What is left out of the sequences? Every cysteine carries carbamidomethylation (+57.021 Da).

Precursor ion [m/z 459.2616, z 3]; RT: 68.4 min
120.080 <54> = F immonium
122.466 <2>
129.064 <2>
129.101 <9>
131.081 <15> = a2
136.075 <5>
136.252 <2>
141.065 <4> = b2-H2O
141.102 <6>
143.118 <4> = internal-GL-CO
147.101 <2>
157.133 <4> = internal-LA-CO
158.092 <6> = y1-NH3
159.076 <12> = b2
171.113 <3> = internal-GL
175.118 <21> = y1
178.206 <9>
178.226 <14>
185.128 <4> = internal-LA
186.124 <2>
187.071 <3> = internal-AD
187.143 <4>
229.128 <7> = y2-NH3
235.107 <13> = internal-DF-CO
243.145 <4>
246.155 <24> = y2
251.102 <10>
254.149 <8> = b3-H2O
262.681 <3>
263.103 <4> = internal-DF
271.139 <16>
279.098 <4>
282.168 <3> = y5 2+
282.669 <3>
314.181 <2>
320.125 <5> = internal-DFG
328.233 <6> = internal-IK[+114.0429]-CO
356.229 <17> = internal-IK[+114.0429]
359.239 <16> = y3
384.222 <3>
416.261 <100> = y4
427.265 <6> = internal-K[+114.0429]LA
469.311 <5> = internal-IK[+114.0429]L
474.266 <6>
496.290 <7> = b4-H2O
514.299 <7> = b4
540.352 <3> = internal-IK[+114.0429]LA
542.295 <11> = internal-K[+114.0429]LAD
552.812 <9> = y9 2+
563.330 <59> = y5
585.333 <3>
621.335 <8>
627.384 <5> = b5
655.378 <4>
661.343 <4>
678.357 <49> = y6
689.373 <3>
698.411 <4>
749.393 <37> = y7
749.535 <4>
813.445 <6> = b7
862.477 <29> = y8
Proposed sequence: GTIK[+114.0429]LADFGLAR
Probability: 99%
Modified residues: a diglycine remnant of ubiquitin on K4
Molecular formula: C61H102N18O18
Calculated monoisotopic mass: 1374.7619 Da
Protein match: Cyclin-dependent kinase 1 (CDK1, P06493)
Location: 140-151
Neutral mass: 1374.763 Da
Residues the ladder does not order: G1-T2

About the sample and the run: Sample origin: Homo sapiens. Proteolysis was carried out with trypsin. Instrument: Orbitrap Fusion Lumos, HCD.